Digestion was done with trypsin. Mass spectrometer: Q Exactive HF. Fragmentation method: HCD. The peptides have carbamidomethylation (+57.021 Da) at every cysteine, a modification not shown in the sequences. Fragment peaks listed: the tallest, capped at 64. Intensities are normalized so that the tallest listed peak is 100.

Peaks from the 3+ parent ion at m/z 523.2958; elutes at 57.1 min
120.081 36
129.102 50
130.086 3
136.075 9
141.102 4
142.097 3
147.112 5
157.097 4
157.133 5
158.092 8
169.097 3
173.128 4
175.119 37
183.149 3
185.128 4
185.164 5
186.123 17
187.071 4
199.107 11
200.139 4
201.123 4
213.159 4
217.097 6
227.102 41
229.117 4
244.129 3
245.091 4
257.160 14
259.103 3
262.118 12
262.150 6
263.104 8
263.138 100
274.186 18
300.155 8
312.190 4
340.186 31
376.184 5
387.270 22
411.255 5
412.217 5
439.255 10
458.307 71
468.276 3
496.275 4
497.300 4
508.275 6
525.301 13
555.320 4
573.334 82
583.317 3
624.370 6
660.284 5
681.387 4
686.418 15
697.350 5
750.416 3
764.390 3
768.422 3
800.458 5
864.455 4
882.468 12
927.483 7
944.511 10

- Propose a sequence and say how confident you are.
  GKPEIVGSNLDALVR, 99%

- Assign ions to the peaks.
  129.102,internal VG-CO
157.097,internal VG
157.133,internal AL-CO
158.092,y1-NH3
169.097,b2-NH3
175.119,y1
185.128,internal AL
185.164,internal IV-CO
186.123,b2
187.071,internal DA
199.107,internal PE-CO
201.123,internal LD-CO
213.159,internal IV
227.102,internal PE
229.117,internal LD
244.129,internal VGS
257.160,y2-NH3
259.103,internal GSN
274.186,y2
300.155,internal LDA
340.186,internal PEI
387.270,y3
412.217,b4
439.255,internal PEIV
458.307,y4
496.275,internal PEIVG
508.275,b5-NH3
525.301,b5
555.320,y5-H2O
573.334,y5
624.370,b6
681.387,b7
686.418,y6
750.416,b8-H2O
768.422,b8
800.458,y7
864.455,b9-H2O
882.468,b9
927.483,y9-NH3
944.511,y9

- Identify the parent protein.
  Condensin complex subunit 1 (Ncapd2, Q8K2Z4), residues 774 to 788.

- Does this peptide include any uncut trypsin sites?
  There are none.

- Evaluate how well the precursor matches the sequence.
  A theoretical m/z of 523.2983 puts the error at -4.7 ppm.